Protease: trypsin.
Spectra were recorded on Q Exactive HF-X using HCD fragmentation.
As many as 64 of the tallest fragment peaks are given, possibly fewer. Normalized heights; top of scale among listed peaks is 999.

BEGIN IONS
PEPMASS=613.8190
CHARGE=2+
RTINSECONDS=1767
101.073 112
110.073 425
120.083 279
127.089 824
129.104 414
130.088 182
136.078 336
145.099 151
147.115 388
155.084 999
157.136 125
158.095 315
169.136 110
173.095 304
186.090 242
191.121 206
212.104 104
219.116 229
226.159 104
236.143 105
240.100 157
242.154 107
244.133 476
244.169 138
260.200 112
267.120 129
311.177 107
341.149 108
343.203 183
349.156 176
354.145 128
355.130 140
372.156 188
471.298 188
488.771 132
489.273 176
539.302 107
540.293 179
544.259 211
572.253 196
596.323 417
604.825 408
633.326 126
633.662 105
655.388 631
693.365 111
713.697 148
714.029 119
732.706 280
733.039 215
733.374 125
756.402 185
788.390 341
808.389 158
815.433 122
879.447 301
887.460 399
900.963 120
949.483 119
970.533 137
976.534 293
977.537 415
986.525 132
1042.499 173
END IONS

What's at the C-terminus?
Lysine, K.

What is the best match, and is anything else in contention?
FAESHPSPNLK (confident, 99%)

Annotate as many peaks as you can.
110.073 [Imm-H], 120.083 [Imm-F], 129.104 [y1-H2O+], 130.088 [y1-NH3+], 147.115 [y1+], 191.121 [a2+], 219.116 [b2+], 260.200 [y2+], 471.298 [y4+], 544.259 [a5+], 572.253 [b5+], 655.388 [y6+]

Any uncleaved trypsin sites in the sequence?
It has none.

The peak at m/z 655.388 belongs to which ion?
That's y6+ at m/z 655.388, in other words the last 6 residues (PSPNLK), charge 1+.

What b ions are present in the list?
b2 and b5.

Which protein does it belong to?
Alpha/beta hydrolase (CKN69_11045, A0A7Z8G432, Carnobacterium divergens), residues 141 to 151.